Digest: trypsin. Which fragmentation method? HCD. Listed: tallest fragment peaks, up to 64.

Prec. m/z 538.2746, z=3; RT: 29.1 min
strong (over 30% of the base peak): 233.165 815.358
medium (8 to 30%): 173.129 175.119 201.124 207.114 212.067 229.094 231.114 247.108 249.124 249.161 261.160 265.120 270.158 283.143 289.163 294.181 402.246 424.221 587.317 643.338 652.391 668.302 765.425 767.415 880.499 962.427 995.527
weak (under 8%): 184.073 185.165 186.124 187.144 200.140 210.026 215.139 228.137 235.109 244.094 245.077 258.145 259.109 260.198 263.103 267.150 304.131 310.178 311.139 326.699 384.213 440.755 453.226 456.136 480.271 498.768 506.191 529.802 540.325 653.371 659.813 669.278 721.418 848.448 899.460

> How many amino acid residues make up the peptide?
Number of residues: 13.

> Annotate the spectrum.
175.119 = y_1, 289.163 = y_2, 402.246 = y_3, 270.158 = y_4²⁺, 652.391 = y_5, 326.699 = y_5²⁺, 767.415 = y_6, 384.213 = y_6²⁺, 880.499 = y_7, 440.755 = y_7²⁺, 995.527 = y_8, 261.160 = b_2, 233.165 = a_2

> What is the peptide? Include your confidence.
FLNNEDLDIHINR [confident, 99%]

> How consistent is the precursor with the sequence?
The error is +0.9 ppm relative to the theoretical m/z of 538.2741.